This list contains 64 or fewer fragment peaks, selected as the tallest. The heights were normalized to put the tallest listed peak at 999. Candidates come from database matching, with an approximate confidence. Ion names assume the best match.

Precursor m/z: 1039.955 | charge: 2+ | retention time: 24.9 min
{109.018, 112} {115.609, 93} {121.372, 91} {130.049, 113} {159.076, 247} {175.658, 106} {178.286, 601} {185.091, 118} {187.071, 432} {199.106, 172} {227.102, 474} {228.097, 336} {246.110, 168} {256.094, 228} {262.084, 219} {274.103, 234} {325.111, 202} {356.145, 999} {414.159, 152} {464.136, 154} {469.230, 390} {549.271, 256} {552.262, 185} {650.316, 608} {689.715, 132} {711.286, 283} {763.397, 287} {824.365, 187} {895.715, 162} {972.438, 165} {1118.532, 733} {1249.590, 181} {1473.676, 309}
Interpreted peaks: 549.271 -> y(4)+ | 650.316 -> y(5)+ | 763.397 -> y(6)+ | 1118.532 -> y(9)+ | 1473.676 -> y(12)+ | 824.365 -> y(14)++ | 187.071 -> b(2)+ | 274.103 -> b(3)+ | 256.094 -> b(3)-H2O+ | 414.159 -> b(5)-H2O+ | 159.076 -> a(2)+ | 246.110 -> a(3)+ | 185.091 -> SP internal | 199.106 -> PE-CO internal | 227.102 -> PE internal | 262.084 -> TC[Carbamidomethyl] internal | 356.145 -> PEE internal | 469.230 -> PEEI internal | 711.286 -> PEEPEE internal
Best match: GESSASSPEEPEEITC[Carbamidomethyl]LEK
Match probability: 0.90
Next best: -
Calculated mass: 2077.8998 Da | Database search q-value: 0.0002 | Protein match: A-kinase anchor protein 12 (AKAP12, Q02952) | Taxon: Homo sapiens | Observed mass: 2077.895 Da

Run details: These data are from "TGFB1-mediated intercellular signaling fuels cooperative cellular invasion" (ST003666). The specimen is from Homo sapiens. Experimental condition: material: conditioned medium; strain: leader subpopulation. For digestion, trypsin was used. Acquired on Thermo Orbitrap Fusion Lumos Tribrid with HCD.